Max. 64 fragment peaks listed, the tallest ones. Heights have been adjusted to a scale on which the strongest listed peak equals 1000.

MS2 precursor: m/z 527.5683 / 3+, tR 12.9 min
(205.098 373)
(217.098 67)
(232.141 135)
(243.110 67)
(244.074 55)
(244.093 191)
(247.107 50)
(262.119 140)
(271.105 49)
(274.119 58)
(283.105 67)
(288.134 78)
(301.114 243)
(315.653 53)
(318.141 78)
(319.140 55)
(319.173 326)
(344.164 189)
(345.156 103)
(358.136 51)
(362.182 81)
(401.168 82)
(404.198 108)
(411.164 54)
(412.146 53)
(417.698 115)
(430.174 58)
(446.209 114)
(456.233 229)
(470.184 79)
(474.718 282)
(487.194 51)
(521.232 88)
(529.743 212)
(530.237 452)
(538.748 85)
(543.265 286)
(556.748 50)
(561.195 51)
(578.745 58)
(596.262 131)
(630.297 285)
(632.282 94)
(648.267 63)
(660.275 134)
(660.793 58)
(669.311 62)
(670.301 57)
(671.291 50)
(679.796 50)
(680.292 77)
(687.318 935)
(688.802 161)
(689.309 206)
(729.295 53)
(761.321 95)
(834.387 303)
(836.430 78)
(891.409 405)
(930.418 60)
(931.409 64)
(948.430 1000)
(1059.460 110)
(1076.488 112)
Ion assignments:
- y2, 232.141
- y3, 319.173
- y4, 456.233
- y5, 543.265
- y6, 630.297
- y6++, 315.653
- y7, 687.318
- y7++, 344.164
- y8, 834.387
- y8++, 417.698
- y9, 891.409
- y9++, 446.209
- y10, 948.430
- y10++, 474.718
- y11, 1076.488
- y11++, 538.748
- y12++, 596.262
- y15++, 688.802
- b2, 205.098
- b3, 262.119
- b4, 319.140
- y7-H2O, 669.311
- y10-H2O, 930.418
- y10-NH3, 931.409
- y11-NH3, 1059.460
- y11-H2O++, 529.743
- y11-NH3++, 530.237
- y15-H2O++, 679.796
- y15-NH3++, 680.292
- b6-H2O, 487.194
- b9-H2O, 729.295
- internal QGG, 243.110
- internal DQ, 244.093
- internal DQG, 301.114
- internal DQGG, 358.136
- y15++ isotope, 689.309
Best candidate: GFGGADQGGFGSSHSGR
Reliability: 0.99
PTMs: none
Monoisotopic mass: 1579.6764 Da
Precursor mass error: +4.2 ppm
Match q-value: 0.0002
Protein match: p-12 (P-12, A0A385JC11)
Order not fixed by the main ion series: G1-F2, G16-R17

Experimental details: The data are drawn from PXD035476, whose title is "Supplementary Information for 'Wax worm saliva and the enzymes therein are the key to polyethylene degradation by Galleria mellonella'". Organism: Galleria mellonella. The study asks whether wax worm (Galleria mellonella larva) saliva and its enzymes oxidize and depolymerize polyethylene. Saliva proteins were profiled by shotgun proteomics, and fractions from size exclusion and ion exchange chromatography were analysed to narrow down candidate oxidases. Experimental condition: material: saliva; time: larva; medium: beeswax. Peptides were produced with trypsin as the protease. Spectra were acquired on Q Exactive HF.